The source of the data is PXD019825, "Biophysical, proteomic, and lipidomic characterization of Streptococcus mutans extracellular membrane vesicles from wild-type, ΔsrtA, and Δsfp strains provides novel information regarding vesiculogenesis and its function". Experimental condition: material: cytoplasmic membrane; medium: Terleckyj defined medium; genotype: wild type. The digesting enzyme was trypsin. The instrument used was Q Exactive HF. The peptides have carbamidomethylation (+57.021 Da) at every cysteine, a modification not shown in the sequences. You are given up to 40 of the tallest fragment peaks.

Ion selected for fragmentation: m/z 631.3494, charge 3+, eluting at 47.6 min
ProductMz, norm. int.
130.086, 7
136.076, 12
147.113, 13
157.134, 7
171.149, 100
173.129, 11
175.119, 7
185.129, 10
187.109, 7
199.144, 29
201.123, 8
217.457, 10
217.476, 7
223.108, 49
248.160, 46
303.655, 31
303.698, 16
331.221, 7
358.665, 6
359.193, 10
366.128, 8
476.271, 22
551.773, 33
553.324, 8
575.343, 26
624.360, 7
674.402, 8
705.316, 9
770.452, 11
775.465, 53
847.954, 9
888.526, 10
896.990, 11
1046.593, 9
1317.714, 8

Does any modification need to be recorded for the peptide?
None to report.

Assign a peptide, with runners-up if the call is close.
1. VVSDKMDKTITVVVETK [99%]

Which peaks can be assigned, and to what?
{"147.113": "y1", "248.160": "y2", "476.271": "y4", "575.343": "y5", "674.402": "y6", "775.465": "y7", "888.526": "y8", "896.990": "y16++", "199.144": "b2", "1317.714": "b12", "130.086": "y1-NH3", "359.193": "y3-H2O", "171.149": "a2", "173.129": "int. TV-CO", "187.109": "int. VS", "201.123": "int. TV"}